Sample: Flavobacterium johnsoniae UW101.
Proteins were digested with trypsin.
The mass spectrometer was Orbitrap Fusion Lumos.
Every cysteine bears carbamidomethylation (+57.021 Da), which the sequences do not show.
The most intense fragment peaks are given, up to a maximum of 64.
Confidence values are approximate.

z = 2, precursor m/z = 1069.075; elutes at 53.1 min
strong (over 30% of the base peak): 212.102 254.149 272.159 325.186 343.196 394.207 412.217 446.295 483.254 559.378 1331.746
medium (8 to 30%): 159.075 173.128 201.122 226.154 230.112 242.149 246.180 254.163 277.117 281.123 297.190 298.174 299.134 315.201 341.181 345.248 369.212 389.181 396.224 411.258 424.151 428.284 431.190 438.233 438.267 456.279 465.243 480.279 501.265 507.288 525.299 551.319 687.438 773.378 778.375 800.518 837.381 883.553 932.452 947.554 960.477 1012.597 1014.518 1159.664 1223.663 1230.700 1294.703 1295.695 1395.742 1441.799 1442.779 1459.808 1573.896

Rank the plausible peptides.
ASLASALQTAFEM[Oxidation]LQLTVVK
Probability: 99%

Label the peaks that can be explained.
246.18: y2 +VK | 345.25: y3 +V | 446.30: y4 +T | 559.38: y5 +L | 687.44: y6 +Q | 800.52: y7 +L | 947.55: y8 +M[Oxidation] | 1223.66: y10 +FE | 1294.70: y11 +A | 1395.74: y12 +T | 159.08: b2 +AS | 272.16: b3 +L | 343.20: b4 +A | 501.27: b6 +SA | 428.28: y4-H2O | 883.55: y8-CH4SO | 1012.60: y9-CH4SO | 1159.66: y10-CH4SO | 1230.70: y11-CH4SO | 1331.75: y12-CH4SO | 1459.81: y13-CH4SO | 254.15: b3-H2O | 325.19: b4-H2O | 412.22: b5-H2O | 483.25: b6-H2O | 315.20: a4 | 173.13: SL-CO internal | 201.12: SL internal | 212.10: QT-H2O internal | 230.11: QT internal | 242.15: LQ internal | 277.12: FE internal | 389.18: M[Oxidation]LQ internal | 424.15: FEM[Oxidation] internal | 456.28: LQLT internal | 1295.70: y11 iso1

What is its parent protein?
Anti-sigma-factor antagonist (Fjoh_3137, A5FF71), residues 262 to 281.